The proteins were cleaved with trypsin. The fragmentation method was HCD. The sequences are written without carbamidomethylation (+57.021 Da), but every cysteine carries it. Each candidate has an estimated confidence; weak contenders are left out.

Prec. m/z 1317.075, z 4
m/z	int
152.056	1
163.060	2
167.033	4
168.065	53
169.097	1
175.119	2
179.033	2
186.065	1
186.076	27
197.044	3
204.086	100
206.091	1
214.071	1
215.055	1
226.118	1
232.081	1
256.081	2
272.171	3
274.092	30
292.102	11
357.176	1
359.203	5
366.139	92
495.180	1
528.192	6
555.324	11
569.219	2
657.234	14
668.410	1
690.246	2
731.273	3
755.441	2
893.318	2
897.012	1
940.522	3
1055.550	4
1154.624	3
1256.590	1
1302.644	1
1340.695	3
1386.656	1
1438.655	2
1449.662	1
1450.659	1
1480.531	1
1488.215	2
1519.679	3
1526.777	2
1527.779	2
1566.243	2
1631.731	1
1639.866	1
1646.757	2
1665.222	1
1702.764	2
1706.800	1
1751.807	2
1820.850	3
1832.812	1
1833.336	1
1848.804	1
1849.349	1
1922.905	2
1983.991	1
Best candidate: not identified